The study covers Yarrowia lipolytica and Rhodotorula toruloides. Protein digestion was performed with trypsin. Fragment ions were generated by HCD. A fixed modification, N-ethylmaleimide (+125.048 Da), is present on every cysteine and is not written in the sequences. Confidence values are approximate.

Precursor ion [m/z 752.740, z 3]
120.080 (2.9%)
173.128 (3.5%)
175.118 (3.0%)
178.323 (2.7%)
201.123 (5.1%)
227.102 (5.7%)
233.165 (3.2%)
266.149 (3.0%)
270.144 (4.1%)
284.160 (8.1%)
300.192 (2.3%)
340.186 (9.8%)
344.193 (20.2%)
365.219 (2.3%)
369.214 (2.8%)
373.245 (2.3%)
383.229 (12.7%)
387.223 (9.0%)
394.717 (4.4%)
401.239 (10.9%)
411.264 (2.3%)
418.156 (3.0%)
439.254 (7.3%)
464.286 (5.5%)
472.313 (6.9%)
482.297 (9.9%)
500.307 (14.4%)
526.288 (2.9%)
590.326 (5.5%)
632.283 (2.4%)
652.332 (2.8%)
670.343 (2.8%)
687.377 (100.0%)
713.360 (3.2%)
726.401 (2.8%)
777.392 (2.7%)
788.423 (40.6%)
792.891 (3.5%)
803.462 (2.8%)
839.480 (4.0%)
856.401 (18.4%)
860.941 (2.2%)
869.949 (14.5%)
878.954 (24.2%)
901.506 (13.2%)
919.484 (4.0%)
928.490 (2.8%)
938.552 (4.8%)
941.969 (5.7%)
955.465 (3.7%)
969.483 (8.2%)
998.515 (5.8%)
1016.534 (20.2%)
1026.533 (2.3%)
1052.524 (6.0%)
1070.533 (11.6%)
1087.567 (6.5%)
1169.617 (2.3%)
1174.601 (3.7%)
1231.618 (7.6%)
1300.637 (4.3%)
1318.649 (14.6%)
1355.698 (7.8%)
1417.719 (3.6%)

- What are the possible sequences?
  LSTVVPELVSGSADLTPSNLTR (firm, 99%)

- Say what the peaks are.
  687.38 = y(6), 788.42 = y(7), 878.95 = y(17)²⁺, 344.19 = y(6)²⁺, 1016.53 = y(9), 1318.65 = y(13), 869.95 = y(17)-H2O²⁺, 500.31 = b(5), 901.51 = y(8), 383.23 = b(4)-H2O, 1070.53 = y(10)-NH3, 401.24 = b(4), 482.30 = b(5)-H2O, 340.19 = internal-PEL, 387.22 = internal-STVV, 284.16 = b(3)-H2O, 1355.70 = b(14), 1231.62 = y(12), 439.25 = internal-VPEL, 472.31 = a(5), 1087.57 = y(10), 998.52 = y(9)-H2O, 227.10 = internal-PE, 590.33 = y(5), 201.12 = b(2), 938.55 = b(9), 394.72 = y(7)²⁺, 1300.64 = y(13)-H2O, 839.48 = b(8), 919.48 = y(18)-H2O²⁺, 1174.60 = y(11), 1417.72 = y(14), 173.13 = a(2), 175.12 = y(1), 526.29 = internal-PELVS, 928.49 = y(18)²⁺, 670.34 = y(6)-NH3, 726.40 = b(7), 300.19 = internal-TVV, 373.25 = a(4)

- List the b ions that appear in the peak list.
  b2, b4, b5, b7, b8, b9 and b14.